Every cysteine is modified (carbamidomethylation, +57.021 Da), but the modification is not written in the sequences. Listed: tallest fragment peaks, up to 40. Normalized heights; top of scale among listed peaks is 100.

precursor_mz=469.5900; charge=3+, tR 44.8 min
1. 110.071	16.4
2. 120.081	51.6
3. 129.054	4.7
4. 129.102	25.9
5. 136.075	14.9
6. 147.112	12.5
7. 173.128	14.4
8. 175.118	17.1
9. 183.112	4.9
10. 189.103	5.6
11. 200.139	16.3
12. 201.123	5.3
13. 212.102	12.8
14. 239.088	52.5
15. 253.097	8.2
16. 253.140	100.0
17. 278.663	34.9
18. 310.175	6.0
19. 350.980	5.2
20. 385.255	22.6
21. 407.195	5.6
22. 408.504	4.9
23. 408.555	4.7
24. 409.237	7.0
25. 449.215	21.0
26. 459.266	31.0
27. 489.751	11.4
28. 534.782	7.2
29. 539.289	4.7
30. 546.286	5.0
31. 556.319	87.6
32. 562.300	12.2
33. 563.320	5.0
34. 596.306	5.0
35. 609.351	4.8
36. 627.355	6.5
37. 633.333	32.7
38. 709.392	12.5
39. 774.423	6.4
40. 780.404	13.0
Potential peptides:
1. PVHDIAFAPNLGR	almost certain, 99%
Precursor error: +1.1 ppm
Explained intensity: 48%
Bond coverage: 7 of 12
Order not fixed by the main ion series: P1-D4, N10-G12
Matched peaks: 175.118 y1, 459.266 y4, 556.319 y5, 278.663 y5(2+), 627.355 y6, 774.423 y7, 449.215 b4, 562.300 b5, 633.333 b6, 780.404 b7, 539.289 y5-NH3, 212.102 int PN, 110.071 imm H, 120.081 imm F

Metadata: The sample was obtained from Homo sapiens. Fragmentation used: HCD.